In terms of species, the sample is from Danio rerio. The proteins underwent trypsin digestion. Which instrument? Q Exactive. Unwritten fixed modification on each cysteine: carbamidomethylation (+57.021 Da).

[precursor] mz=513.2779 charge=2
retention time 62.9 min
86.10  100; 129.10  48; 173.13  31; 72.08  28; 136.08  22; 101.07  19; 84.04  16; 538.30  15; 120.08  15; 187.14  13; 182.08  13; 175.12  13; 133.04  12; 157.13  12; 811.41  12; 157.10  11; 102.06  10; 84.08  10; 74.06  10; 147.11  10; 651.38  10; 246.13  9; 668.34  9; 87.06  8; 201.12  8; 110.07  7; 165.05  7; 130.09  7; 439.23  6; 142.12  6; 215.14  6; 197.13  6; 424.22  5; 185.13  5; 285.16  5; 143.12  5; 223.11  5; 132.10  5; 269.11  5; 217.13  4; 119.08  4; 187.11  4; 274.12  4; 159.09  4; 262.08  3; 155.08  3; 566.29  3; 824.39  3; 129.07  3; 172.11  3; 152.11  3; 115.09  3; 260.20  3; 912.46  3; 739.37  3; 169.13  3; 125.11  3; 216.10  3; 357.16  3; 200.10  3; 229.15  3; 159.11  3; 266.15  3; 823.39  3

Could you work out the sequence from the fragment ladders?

Neutral mass 1024.541 Da (precursor m/z 513.2779, 2+).

y series from the C-terminal end, starting value H2O + H+ (19.018):
y1 175.12: +156.10 = R
y3 439.23: +264.11 = a gap consistent with T + Y
y4 538.30: +99.07 = V
y5 651.38: +113.08 = L/I
y6 811.41: +160.03 = C(+57.02)
y7 912.46: +101.05 = T
Subtracting the last y ion from MH+: 113.09 = L/I

Sequence with mass gaps: LTCLV[264.11 Da]R. L stands for leucine or isoleucine, which have the same mass.

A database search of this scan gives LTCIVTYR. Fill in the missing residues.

TY accounts for the 264.11 gap (calc. 264.111).
The whole peptide comes to 1024.538 Da, against 1024.541 measured.

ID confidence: very strong
Explained peaks:
* 72.08 = imm(V)
* 74.06 = imm(T)
* 86.10 = imm(L/I)
* 133.04 = imm(C(cam))
* 136.08 = imm(Y)
* 175.12 = y1
* 187.14 = a2
* 197.13 = b2-H2O
* 215.14 = b2
* 357.16 = b3-H2O
* 439.23 = y3
* 538.30 = y4
* 651.38 = y5
* 811.41 = y6
* 912.46 = y7